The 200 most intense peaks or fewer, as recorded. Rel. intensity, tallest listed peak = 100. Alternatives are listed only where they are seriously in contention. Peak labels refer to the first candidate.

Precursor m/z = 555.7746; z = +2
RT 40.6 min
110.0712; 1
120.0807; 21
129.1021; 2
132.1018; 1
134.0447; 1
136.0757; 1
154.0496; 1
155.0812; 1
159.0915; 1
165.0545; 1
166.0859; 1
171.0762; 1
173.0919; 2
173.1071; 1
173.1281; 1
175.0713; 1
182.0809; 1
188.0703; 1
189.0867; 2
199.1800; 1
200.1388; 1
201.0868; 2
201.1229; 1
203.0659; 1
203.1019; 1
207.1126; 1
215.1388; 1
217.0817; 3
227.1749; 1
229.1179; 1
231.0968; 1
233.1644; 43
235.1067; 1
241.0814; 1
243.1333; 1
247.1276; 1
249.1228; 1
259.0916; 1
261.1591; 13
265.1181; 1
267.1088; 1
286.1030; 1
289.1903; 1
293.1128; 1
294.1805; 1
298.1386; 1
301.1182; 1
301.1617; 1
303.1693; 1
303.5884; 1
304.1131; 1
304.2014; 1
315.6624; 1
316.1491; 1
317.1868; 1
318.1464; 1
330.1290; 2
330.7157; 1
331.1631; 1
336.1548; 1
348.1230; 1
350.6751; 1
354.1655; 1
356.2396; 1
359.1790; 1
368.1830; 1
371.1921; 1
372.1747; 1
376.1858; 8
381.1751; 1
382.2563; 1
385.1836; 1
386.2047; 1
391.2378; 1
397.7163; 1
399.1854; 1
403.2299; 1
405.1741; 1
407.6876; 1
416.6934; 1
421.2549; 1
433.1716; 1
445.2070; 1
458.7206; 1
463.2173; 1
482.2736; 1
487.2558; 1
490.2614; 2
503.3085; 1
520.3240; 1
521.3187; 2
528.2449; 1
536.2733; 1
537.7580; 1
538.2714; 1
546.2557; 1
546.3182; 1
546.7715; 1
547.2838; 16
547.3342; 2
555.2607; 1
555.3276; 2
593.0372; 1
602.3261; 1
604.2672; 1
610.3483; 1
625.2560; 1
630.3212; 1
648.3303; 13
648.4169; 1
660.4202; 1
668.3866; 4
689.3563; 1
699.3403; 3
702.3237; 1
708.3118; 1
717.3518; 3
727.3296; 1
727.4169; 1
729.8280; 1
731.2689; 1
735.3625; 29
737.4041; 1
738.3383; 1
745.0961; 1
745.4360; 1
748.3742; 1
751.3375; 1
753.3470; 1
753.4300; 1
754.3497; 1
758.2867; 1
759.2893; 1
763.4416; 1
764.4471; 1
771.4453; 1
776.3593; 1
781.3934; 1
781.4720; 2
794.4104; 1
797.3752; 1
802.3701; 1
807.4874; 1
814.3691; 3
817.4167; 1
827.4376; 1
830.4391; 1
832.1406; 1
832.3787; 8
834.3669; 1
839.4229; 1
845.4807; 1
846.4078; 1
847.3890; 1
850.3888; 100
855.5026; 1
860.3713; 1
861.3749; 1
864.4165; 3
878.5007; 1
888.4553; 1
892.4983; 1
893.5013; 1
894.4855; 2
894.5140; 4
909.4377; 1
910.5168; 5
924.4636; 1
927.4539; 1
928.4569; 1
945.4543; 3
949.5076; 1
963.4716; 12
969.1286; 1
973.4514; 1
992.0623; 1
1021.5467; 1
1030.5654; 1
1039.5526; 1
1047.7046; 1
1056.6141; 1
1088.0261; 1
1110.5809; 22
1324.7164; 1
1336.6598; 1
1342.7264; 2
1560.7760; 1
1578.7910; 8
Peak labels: [(134.04, "y1+ +D"), (247.13, "y2+ +L"), (403.23, "y3+ +R"), (490.26, "y4+ +S"), (547.28, "y5+ +G"), (648.33, "y6+ +T"), (735.36, "y7+ +S"), (368.18, "y7++"), (850.39, "y8+ +D"), (963.47, "y9+ +L"), (261.16, "b2+ +FL"), (376.19, "b3+ +D"), (463.22, "b4+ +S"), (708.31, "b7+ +TGS"), (864.42, "b8+ +R"), (229.12, "y2-H2O+"), (386.20, "y3-NH3+"), (630.32, "y6-H2O+"), (315.66, "y6-H2O++"), (717.35, "y7-H2O+"), (359.18, "y7-H2O++"), (832.38, "y8-H2O+"), (416.69, "y8-H2O++"), (945.45, "y9-H2O+"), (445.21, "b4-H2O+"), (546.26, "b5-H2O+"), (846.41, "b8-H2O+"), (847.39, "b8-NH3+"), (233.16, "a2+"), (546.77, "precursor-H2O++"), (171.08, "internal ST-H2O"), (175.07, "internal DS-CO"), (189.09, "internal ST"), (203.07, "internal DS"), (286.10, "internal DST-H2O"), (298.14, "internal LDS-H2O"), (301.16, "internal GSR"), (304.11, "internal DST"), (316.15, "internal LDS"), (120.08, "F immonium")]
Possible identities:
#1 FLDSTGSRLD: 0.99
Mods: none
Precursor mass error: -0.6 ppm
Matched intensity: 71%
Backbone bonds with an ion: 9 of 9
From protein: eIF5-mimic protein 1 (BZW2, Q9Y6E2)
Position in protein: 51-60
Organism: Homo sapiens
Order not fixed by the main ion series: none
Looks chimeric with: SEMDKVRVF (2+, m/z 555.78): y1+ 166.09, b2+ 217.08, b3+ 348.12, y3+ 421.25, y4+ 520.32, y5+ 648.42, y6+ 763.44, y7+ 894.49

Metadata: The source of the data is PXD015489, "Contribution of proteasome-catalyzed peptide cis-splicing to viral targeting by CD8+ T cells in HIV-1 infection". The sample was obtained from Homo sapiens. The study asks whether proteasome-catalyzed peptide cis-splicing generates HLA class I-bound HIV-1 epitopes on infected cells. HLA-I peptides were immunoprecipitated from HIV-1-infected and uninfected human cell lines (C8166 T cells and CD4.221 single HLA allele transfectants) and sequenced de novo by LC-MS/MS to find spliced viral peptides. The sample: strain: C8166; material: T cell line cells; treatment: uninfected; extract: HLA class I-bound peptides (W6/32 immunoprecipitation). No enzymatic digestion preceded the measurement of these peptides. Mass spectrometer used: Orbitrap Fusion Lumos.